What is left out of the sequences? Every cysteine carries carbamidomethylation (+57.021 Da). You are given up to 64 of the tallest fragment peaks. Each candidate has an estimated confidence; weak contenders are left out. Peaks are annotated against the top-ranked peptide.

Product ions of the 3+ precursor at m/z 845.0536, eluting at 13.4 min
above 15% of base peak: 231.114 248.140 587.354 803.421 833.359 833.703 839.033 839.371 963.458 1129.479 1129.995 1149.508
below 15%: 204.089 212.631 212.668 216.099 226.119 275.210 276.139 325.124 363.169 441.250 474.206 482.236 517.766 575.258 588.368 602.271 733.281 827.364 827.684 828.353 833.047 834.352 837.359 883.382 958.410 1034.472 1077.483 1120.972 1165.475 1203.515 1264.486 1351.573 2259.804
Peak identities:
- y2, 275.210
- y5, 587.354
- y7, 803.421
- y8, 963.458
- y8++, 482.236
- y10, 1149.508
- y10++, 575.258
- y12, 1351.573
- y21++, 1129.479
- b2, 276.139
- b3, 363.169
- y16-NH3++, 837.359
- y20-NH3++, 1077.483
- y21-NH3++, 1120.972
- b4-NH3, 474.206
- b8-NH3, 883.382
- a2, 248.140
- parent-H2O+++, 839.033
- parent-NH3+++, 839.371
- int(SQ), 216.099
Proposed peptides:
1. QFSQQSHGPGQSDDACSEPTNKK (prob. 0.90)
Modifications: only the fixed ones
Chemical formula: C102H157N33O41S
Monoisotopic mass: 2532.0935 Da
Explained intensity: 58%
Bonds covered: 8 of 22
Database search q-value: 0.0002
Neutral mass: 2532.139 Da
Order taken from the database: Q1-F2, Q4-Q11, S12-D13, D14-A15, S17-E18, P19-N21

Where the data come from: Species of origin: Homo sapiens. Recorded for this sample: strain: HK-2; material: cells. The proteins were cleaved with trypsin. Acquisition details: instrument Q Exactive, fragmentation HCD.